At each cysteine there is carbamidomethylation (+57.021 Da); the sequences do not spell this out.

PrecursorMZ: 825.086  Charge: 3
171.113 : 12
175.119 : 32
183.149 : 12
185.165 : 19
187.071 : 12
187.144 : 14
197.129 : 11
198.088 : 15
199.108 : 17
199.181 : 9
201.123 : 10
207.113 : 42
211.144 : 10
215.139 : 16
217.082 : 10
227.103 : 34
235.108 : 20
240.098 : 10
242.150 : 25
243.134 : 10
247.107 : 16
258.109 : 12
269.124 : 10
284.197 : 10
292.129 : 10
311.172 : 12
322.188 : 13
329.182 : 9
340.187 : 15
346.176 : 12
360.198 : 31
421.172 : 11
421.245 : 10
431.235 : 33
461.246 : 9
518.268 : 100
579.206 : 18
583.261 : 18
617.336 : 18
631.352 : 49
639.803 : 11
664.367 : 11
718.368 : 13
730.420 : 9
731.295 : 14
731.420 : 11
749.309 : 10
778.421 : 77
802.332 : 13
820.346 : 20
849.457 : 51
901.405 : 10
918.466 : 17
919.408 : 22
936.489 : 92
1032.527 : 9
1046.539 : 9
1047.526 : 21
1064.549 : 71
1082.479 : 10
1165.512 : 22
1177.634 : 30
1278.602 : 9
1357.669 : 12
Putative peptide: SFGEQEAAVYTIIQSAFISAGQR
Confidence: 99%
Calculated monoisotopic mass: 2472.2285 Da; Explained intensity: 72%; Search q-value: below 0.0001; From protein: N-succinylglutamate 5-semialdehyde dehydrogenase (astD, B6EML5); Observed mass: 2472.236 Da
Annotated peaks: 175.119 y1, 360.198 y3, 431.235 y4, 518.268 y5, 631.352 y6, 778.421 y7, 849.457 y8, 936.489 y9, 1064.549 y10, 1177.634 y11, 235.108 b2, 292.129 b3, 421.172 b4, 749.309 b7, 820.346 b8, 919.408 b9, 1082.479 b10, 1046.539 y10-H2O, 1047.526 y10-NH3, 731.295 b7-H2O, 802.332 b8-H2O, 901.405 b9-H2O, 1165.512 b11-H2O, 1278.602 b12-H2O, 207.113 a2, 171.113 internal-AV, 187.071 internal-GE, 187.144 internal-TI-CO, 197.129 internal-TI-H2O, 201.123 internal-IS, 215.139 internal-TI, 240.098 internal-EQ-H2O, 242.150 internal-IQ, 258.109 internal-EQ, 311.172 internal-IQS-H2O, 329.182 internal-IQS

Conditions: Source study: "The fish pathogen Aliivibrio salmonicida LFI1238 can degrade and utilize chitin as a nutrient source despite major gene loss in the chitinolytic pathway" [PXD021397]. Taxonomy: Aliivibrio salmonicida LFI1238. Sample conditions: strain: LFI1238; medium: minimal medium with 1% beta-chitin as sole carbon source; time: mid-exponential phase. The enzyme used for digestion was trypsin. Data were collected with HCD fragmentation on Q Exactive.